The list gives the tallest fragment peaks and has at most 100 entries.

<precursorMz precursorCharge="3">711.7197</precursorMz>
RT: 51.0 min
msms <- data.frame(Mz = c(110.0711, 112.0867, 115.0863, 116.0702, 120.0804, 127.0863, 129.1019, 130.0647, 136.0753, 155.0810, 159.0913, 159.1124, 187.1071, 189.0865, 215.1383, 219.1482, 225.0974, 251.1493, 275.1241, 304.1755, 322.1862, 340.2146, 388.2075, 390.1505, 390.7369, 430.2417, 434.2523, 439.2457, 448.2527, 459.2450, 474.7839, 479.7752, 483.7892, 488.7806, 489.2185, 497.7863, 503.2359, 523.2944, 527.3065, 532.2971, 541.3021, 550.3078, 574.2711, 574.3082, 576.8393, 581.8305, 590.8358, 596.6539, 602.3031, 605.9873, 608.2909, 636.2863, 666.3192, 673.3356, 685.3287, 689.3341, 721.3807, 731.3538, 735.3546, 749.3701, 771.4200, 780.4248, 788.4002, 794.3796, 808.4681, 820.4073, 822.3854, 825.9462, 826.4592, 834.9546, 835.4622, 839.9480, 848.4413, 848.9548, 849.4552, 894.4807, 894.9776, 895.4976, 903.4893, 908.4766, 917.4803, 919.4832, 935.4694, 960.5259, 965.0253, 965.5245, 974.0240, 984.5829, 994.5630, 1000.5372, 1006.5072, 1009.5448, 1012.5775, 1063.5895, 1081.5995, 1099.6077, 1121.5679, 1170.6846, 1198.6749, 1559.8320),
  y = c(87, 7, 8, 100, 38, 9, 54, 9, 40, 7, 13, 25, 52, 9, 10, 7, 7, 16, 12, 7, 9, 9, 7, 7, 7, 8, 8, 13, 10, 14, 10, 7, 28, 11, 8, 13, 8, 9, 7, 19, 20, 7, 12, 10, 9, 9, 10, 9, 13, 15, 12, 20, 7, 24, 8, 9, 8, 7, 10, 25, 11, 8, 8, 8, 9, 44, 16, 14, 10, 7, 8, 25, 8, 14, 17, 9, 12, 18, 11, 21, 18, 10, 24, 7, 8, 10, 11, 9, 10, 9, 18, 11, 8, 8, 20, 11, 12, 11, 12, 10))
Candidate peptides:
#1 EPKRTLTSVSVFVDHHLAP, probability 99%
Modifications: none
Chemical formula: C96H153N27O28
Error: -0.3 ppm
Matched intensity: 53%
Bond coverage: 10 of 18
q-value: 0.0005
Explained peaks: 110.0711 Imm-H | 112.0867 Imm-R-NH3 | 116.0702 y1 | 120.0804 Imm-F | 187.1071 y2 | 189.0865 int. TS | 215.1383 int. TL | 251.1493 int. HL | 275.1241 int. HH | 322.1862 int. HLA | 388.2075 int. HHL | 390.1505 int. DHH | 448.2527 b8-H2O++ | 459.2450 int. HHLA | 489.2185 int. VDHH | 497.7863 b9-H2O++ | 503.2359 int. DHHL | 541.3021 b10-H2O++ | 550.3078 b10++ | 574.3082 y5 | 590.8358 b11-H2O++ | 689.3341 y6 | 771.4200 b14-H2O++ | 780.4248 b14++ | 788.4002 y7 | 808.4681 b7-H2O | 839.9480 b15-H2O++ | 848.9548 b15++ | 849.4552 b15++ 13C | 895.4976 b8-H2O | 908.4766 b16-H2O++ | 917.4803 b16++ | 935.4694 y8 | 965.0253 b17-H2O++ | 965.5245 b17-H2O++ 13C | 974.0240 b17++ | 984.5829 a9 | 994.5630 b9-H2O | 1000.5372 b18-H2O++ | 1009.5448 b18++ | 1012.5775 b9 | 1081.5995 b10-H2O | 1099.6077 b10 | 1121.5679 y10 | 1170.6846 a11 | 1198.6749 b11 | 1559.8320 b14

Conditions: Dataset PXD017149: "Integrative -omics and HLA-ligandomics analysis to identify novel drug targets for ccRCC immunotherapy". Taxon: Homo sapiens. Recorded for this sample: material: tumor tissue; clinical group: clear cell renal cell carcinoma; extract: HLA class II peptides (Tü39 and L243 immunoprecipitation). Was there a digestion step? No, the peptides were measured without protease treatment. The spectra come from LTQ Orbitrap, and fragmentation was by HCD.